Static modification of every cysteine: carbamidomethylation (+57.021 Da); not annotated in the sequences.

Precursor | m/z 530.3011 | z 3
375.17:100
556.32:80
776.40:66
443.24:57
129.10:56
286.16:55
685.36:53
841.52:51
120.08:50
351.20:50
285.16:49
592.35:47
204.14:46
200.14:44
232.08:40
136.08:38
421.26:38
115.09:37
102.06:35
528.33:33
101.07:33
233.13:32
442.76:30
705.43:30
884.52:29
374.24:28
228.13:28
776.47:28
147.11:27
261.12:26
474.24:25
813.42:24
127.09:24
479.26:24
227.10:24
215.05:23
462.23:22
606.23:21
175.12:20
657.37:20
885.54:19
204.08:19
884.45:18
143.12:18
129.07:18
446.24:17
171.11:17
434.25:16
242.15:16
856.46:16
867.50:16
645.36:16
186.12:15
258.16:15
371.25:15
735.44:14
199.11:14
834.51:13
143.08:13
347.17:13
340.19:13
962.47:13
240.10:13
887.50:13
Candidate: RQTGLEQALLQFGK
Conf.: 99%
Not ruled out: -
PTMs: none
Formula: C70H117N21O21
Monoisotopic mass: 1587.8733 Da
Mass error: +5.1 ppm
Explained intensity: 40%
Bond coverage: 10 of 13
Protein: Nesprin-1-like (LOC116308019, A0A6P8J3K3)
Residues: 10964-10977
Precursor neutral mass: 1587.881 Da
Peptide ends: one end was not made by the enzyme
Matched peaks:
b5 556.32
b4 443.24
y1-H2O 129.10
b6 685.36
immonium F 120.08
y3 351.20
y5 592.35
y2 204.14
immonium E 102.06
a5 528.33
immonium Q 101.07
y6 705.43
y7 776.47
y1 147.11
b7 813.42
y4 479.26
y4-NH3 462.23
a6 657.37
internal-LQFG 446.24
y2-H2O 186.12
y8-NH3 887.50

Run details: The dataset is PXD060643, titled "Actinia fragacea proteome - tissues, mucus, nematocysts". The origin of the sample is Actinia fragacea. Enzyme: trypsin. Instrument and fragmentation method: Q Exactive HF, HCD.